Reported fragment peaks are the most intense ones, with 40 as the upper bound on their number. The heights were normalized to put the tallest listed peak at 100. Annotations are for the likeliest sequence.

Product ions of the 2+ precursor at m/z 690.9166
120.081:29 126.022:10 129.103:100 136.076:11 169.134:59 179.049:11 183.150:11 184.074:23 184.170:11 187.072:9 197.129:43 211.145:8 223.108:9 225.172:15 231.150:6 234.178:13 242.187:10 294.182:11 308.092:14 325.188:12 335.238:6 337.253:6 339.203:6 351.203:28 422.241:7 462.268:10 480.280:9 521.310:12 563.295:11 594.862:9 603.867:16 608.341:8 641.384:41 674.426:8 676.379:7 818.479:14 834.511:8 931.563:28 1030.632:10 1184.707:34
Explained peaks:
223.11: y2+ +FG
351.20: y3+ +K
674.43: y6+ +PLI
1184.71: y11+
641.38: y12++ +P
197.13: b2+ +VP
294.18: b3+ +P
521.31: b5+ +VQ
1030.63: b10+
169.13: a2+
183.15: int PL-CO
211.15: int PL
242.19: int IK
325.19: int PVQ
422.24: int PPVQ
608.34: int PPVQVS
120.08: F immonium
Suggested sequence: VPPVQVSPLIKFG
Probability: 99%
Theoretical neutral mass: 1379.8177 Da
Explained intensity: 49%
Organism: Mus musculus
Residues the ladder does not order: V4-Q5, V6-S7, P8-I10, F12-G13

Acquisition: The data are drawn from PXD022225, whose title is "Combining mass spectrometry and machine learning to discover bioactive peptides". This sample is of Mus musculus origin. Prep note: protease digestion skipped. MS/MS fragmentation: HCD.